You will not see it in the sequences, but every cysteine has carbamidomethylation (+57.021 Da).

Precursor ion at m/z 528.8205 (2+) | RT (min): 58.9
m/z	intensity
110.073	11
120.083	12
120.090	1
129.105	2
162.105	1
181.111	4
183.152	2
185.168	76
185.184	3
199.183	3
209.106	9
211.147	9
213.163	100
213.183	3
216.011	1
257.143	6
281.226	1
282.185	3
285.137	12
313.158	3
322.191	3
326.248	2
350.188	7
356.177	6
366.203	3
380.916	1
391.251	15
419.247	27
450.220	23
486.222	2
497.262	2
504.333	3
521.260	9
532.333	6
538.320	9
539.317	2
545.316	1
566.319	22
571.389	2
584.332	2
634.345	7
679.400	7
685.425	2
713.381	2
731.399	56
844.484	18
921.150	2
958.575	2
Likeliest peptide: VLLPLAHFF - confident, 99%
Mods: none | Elemental formula: C55H81N11O10 | Theoretical neutral mass: 1055.6168 Da | Precursor mass error: +9.1 ppm | Share of listed intensity explained: 84% | Bonds covered: 6 of 8 | Organism: Homo sapiens
Ions assigned:
110.07  imm. H
120.08  imm. F
181.11  AH-CO internal
183.15  LP-CO internal
185.17  a2
209.11  AH internal
211.15  LP internal
213.16  b2
257.14  HF-CO internal
282.19  PLA internal
285.14  HF internal
313.16  y2
322.19  LAH internal
326.25  b3
356.18  AHF internal
366.20  y6++
419.25  PLAH internal
450.22  y3
521.26  y4
566.32  PLAHF internal
634.35  y5
731.40  y6
844.48  y7

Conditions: Taxon: Homo sapiens. The data were collected using HCD fragmentation.